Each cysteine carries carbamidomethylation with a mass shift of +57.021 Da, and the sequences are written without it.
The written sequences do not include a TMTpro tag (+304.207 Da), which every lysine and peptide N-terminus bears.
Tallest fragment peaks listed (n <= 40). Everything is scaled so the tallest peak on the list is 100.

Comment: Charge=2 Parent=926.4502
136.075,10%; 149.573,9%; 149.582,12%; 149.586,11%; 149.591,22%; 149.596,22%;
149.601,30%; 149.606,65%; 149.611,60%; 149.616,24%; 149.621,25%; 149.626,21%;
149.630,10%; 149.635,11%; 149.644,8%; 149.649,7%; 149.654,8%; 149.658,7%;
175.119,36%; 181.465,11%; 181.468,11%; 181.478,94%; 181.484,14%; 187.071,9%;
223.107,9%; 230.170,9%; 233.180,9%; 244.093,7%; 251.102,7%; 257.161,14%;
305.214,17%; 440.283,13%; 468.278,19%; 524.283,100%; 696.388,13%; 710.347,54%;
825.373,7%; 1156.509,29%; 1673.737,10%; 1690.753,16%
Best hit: YLDTTEDADSYVR
Match probability: 99%
Lower-ranked matches: none found
Chemical formula: C74[13C]7H123N17[15N]2O30; Monoisotopic mass: 1850.8859 Da; Explained intensity: 36%; Protein: Sprouty-related, EVH1 domain-containing protein 2 (Spred2, Q924S7); Position in protein: 236-248; Precursor neutral mass: 1850.886 Da
What each peak is:
* 136.075 = immonium Y
* 175.119 = y1
* 257.161 = y2-NH3
* 305.214 = cleaved tag
* 440.283 = a1
* 468.278 = b1
* 524.283 = y4
* 696.388 = b3
* 710.347 = y6
* 825.373 = y7
* 1156.509 = y10

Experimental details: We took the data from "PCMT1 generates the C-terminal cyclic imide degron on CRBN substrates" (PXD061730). Species listed for the study: Homo sapiens and Mus musculus. Experimental condition: run type: fraction series; material: hippocampus; tmt channels: wild type and Crbn knockout mice (4 each); fraction: 10. Digested with trypsin. Mass spectrometer: Orbitrap Eclipse. Fragmentation method: HCD.